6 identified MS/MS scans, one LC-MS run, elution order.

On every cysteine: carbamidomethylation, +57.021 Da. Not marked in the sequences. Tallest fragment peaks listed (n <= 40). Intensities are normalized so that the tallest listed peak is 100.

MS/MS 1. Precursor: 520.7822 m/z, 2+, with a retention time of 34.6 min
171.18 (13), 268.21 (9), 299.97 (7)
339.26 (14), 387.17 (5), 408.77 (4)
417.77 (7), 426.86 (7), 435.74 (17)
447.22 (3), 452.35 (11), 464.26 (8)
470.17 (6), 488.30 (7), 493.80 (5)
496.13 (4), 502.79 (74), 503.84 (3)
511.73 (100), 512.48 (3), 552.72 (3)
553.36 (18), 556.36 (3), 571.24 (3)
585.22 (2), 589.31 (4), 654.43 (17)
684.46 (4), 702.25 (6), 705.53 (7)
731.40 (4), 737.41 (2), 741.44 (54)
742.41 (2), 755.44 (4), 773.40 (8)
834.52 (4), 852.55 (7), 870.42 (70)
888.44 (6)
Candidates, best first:
- GLESTTLADK(+6.02) | firm
Annotated peaks:
171.18 (13) "b2", 268.21 (9) "y2", 299.97 (7) "?"
339.26 (14) "y3", 387.17 (5) "b4", 408.77 (4) "?"
417.77 (7) "?", 426.86 (7) "?", 435.74 (17) "y8++"
447.22 (3) "?", 452.35 (11) "y4", 464.26 (8) "?"
470.17 (6) "b5-H2O", 488.30 (7) "b5", 493.80 (5) "?"
496.13 (4) "?", 502.79 (74) "?", 503.84 (3) "?"
511.73 (100) "prec-H2O++", 512.48 (3) "?", 552.72 (3) "?"
553.36 (18) "y5", 556.36 (3) "?", 571.24 (3) "b6-H2O"
585.22 (2) "?", 589.31 (4) "b6", 654.43 (17) "y6"
684.46 (4) "b7-H2O", 702.25 (6) "?", 705.53 (7) "?"
731.40 (4) "?", 737.41 (2) "?", 741.44 (54) "y7"
742.41 (2) "y7 iso1", 755.44 (4) "b8-H2O", 773.40 (8) "b8"
834.52 (4) "?", 852.55 (7) "y8-H2O", 870.42 (70) "y8"
888.44 (6) "b9"

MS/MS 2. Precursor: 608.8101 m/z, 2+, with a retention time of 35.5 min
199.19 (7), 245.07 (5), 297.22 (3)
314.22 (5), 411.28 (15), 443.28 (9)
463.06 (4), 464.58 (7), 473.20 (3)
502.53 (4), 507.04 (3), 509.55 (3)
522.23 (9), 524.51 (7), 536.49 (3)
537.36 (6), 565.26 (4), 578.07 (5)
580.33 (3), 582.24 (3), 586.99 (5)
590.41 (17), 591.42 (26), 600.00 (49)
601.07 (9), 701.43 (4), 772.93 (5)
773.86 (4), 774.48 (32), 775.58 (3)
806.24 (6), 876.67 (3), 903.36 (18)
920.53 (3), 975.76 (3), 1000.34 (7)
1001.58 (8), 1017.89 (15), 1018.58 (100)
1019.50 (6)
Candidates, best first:
- VVDEYSLNSGK(+6.02) | firm
Annotated peaks:
199.19 (7) "b2", 245.07 (5) "?", 297.22 (3) "y3"
314.22 (5) "b3", 411.28 (15) "y4", 443.28 (9) "b4"
463.06 (4) "?", 464.58 (7) "?", 473.20 (3) "?"
502.53 (4) "?", 507.04 (3) "?", 509.55 (3) "?"
522.23 (9) "?", 524.51 (7) "?", 536.49 (3) "?"
537.36 (6) "?", 565.26 (4) "?", 578.07 (5) "?"
580.33 (3) "?", 582.24 (3) "?", 586.99 (5) "?"
590.41 (17) "?", 591.42 (26) "?", 600.00 (49) "prec-H2O++"
601.07 (9) "?", 701.43 (4) "?", 772.93 (5) "?"
773.86 (4) "?", 774.48 (32) "y7", 775.58 (3) "y7 iso1"
806.24 (6) "?", 876.67 (3) "?", 903.36 (18) "y8 or b8-NH3"
920.53 (3) "b8", 975.76 (3) "?", 1000.34 (7) "?"
1001.58 (8) "y9-NH3", 1017.89 (15) "?", 1018.58 (100) "y9"
1019.50 (6) "y9 iso1"

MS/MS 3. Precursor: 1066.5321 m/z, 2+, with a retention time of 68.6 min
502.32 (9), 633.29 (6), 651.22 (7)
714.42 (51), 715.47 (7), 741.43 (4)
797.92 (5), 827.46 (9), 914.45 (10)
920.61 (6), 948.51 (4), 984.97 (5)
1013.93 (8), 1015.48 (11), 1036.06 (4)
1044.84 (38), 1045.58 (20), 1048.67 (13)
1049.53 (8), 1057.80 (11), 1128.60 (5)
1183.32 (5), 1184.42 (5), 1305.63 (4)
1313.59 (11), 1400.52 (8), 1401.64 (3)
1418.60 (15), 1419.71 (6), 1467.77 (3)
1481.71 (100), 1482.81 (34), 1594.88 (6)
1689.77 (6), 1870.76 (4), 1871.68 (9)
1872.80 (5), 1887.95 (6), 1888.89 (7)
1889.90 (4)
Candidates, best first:
- YESSALPAGQLTSLPDYASR(+6.02) | firm
Annotated peaks:
502.32 (9) "y4", 633.29 (6) "b6-H2O", 651.22 (7) "b6"
714.42 (51) "y6", 715.47 (7) "y6 iso1", 741.43 (4) "y14++"
797.92 (5) "y15++", 827.46 (9) "y7", 914.45 (10) "y8"
920.61 (6) "y18++", 948.51 (4) "?", 984.97 (5) "y19++"
1013.93 (8) "?", 1015.48 (11) "y9", 1036.06 (4) "?"
1044.84 (38) "?", 1045.58 (20) "?", 1048.67 (13) "?"
1049.53 (8) "?", 1057.80 (11) "prec-H2O++", 1128.60 (5) "y10"
1183.32 (5) "?", 1184.42 (5) "?", 1305.63 (4) "b13"
1313.59 (11) "y12", 1400.52 (8) "b14-H2O", 1401.64 (3) "?"
1418.60 (15) "b14", 1419.71 (6) "b14 iso1", 1467.77 (3) "?"
1481.71 (100) "y14", 1482.81 (34) "y14 iso1", 1594.88 (6) "y15"
1689.77 (6) "?", 1870.76 (4) "?", 1871.68 (9) "?"
1872.80 (5) "?", 1887.95 (6) "?", 1888.89 (7) "?"
1889.90 (4) "?"

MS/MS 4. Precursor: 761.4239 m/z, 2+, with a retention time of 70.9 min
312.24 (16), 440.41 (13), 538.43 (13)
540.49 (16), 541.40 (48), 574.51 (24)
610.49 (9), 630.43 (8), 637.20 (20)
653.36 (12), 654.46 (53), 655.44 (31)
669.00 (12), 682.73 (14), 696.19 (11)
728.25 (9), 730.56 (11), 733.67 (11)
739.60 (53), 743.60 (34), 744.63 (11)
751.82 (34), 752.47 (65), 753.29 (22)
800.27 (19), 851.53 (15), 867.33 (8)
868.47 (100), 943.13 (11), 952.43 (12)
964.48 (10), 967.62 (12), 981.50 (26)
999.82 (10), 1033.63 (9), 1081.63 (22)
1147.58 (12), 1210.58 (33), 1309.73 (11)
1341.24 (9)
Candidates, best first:
- LVVENVDVLTQMR(+6.02) | firm
Annotated peaks:
312.24 (16) "y2 or b3", 440.41 (13) "y3", 538.43 (13) "b5-NH3"
540.49 (16) "?", 541.40 (48) "y4", 574.51 (24) "?"
610.49 (9) "?", 630.43 (8) "?", 637.20 (20) "?"
653.36 (12) "?", 654.46 (53) "y5 or b6", 655.44 (31) "?"
669.00 (12) "?", 682.73 (14) "?", 696.19 (11) "?"
728.25 (9) "?", 730.56 (11) "?", 733.67 (11) "?"
739.60 (53) "?", 743.60 (34) "?", 744.63 (11) "?"
751.82 (34) "?", 752.47 (65) "prec-H2O++", 753.29 (22) "?"
800.27 (19) "?", 851.53 (15) "b8-NH3 or y7-NH3", 867.33 (8) "?"
868.47 (100) "y7", 943.13 (11) "?", 952.43 (12) "?"
964.48 (10) "b9-NH3", 967.62 (12) "y8", 981.50 (26) "b9"
999.82 (10) "?", 1033.63 (9) "?", 1081.63 (22) "y9"
1147.58 (12) "?", 1210.58 (33) "y10", 1309.73 (11) "y11"
1341.24 (9) "?"

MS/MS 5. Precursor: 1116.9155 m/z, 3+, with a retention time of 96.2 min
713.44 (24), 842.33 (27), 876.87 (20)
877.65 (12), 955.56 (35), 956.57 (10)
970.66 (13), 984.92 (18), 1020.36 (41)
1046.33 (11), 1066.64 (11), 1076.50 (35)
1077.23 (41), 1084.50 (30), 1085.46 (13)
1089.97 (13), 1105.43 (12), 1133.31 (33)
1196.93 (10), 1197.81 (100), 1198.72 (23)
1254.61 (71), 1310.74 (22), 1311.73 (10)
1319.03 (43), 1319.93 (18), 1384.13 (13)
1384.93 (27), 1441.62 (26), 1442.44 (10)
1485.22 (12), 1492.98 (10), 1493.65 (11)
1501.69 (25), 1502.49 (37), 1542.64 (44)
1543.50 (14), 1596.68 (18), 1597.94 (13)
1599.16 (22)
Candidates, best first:
- IVK(+6.02)PNGEK(+6.02)PDEFESGISQALLELEMNSDLK(+6.02) | good
Annotated peaks:
713.44 (24) "y6", 842.33 (27) "y7", 876.87 (20) "b16++"
877.65 (12) "?", 955.56 (35) "y8", 956.57 (10) "y8 iso1"
970.66 (13) "?", 984.92 (18) "b18++", 1020.36 (41) "b19++"
1046.33 (11) "y28+++", 1066.64 (11) "y9-H2O or b29+++", 1076.50 (35) "b20++"
1077.23 (41) "?", 1084.50 (30) "y9", 1085.46 (13) "y9 iso1"
1089.97 (13) "?", 1105.43 (12) "?", 1133.31 (33) "b21++"
1196.93 (10) "?", 1197.81 (100) "b22++ or y10", 1198.72 (23) "?"
1254.61 (71) "b23++", 1310.74 (22) "y11", 1311.73 (10) "y11 iso1"
1319.03 (43) "b24++", 1319.93 (18) "?", 1384.13 (13) "b25++"
1384.93 (27) "?", 1441.62 (26) "b26++", 1442.44 (10) "?"
1485.22 (12) "b27++", 1492.98 (10) "y27-H2O++ or y13-NH3", 1493.65 (11) "?"
1501.69 (25) "y27++", 1502.49 (37) "?", 1542.64 (44) "b28++"
1543.50 (14) "?", 1596.68 (18) "y14", 1597.94 (13) "?"
1599.16 (22) "b29++"

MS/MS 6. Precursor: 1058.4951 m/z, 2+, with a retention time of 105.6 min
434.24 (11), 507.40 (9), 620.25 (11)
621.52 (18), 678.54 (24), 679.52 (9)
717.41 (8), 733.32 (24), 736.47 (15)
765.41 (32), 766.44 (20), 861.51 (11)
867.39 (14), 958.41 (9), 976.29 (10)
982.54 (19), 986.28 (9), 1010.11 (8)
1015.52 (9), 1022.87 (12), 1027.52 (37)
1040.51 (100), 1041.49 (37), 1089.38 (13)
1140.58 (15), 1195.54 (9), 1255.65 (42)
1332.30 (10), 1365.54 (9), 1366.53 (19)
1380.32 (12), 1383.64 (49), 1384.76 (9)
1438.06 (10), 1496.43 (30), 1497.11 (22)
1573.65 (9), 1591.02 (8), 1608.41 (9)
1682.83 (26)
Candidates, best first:
- CCLWIQDLCMDLQNLK(+6.02) | firm
Annotated peaks:
434.24 (11) "b3", 507.40 (9) "?", 620.25 (11) "b4"
621.52 (18) "y5", 678.54 (24) "?", 679.52 (9) "?"
717.41 (8) "?", 733.32 (24) "b5", 736.47 (15) "y6"
765.41 (32) "?", 766.44 (20) "?", 861.51 (11) "b6"
867.39 (14) "y7", 958.41 (9) "b7-H2O", 976.29 (10) "b7"
982.54 (19) "?", 986.28 (9) "?", 1010.11 (8) "?"
1015.52 (9) "?", 1022.87 (12) "?", 1027.52 (37) "y8"
1040.51 (100) "?", 1041.49 (37) "?", 1089.38 (13) "b8"
1140.58 (15) "y9", 1195.54 (9) "?", 1255.65 (42) "y10"
1332.30 (10) "?", 1365.54 (9) "?", 1366.53 (19) "?"
1380.32 (12) "b10", 1383.64 (49) "y11", 1384.76 (9) "y11 iso1"
1438.06 (10) "?", 1496.43 (30) "y12", 1497.11 (22) "?"
1573.65 (9) "?", 1591.02 (8) "?", 1608.41 (9) "?"
1682.83 (26) "y13"

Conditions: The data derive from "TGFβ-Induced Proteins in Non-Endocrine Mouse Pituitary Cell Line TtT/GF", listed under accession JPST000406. Sample origin: Mus musculus. Sample details: strain: TtT/GF; material: cultured cells; silac mix: vehicle (light) and SB431542 TGFβ receptor I inhibitor (heavy); fraction: fraction 3. The peptides result from digestion with trypsin. Instrument | LTQ Orbitrap. Fragment tolerance: 0.5 m/z.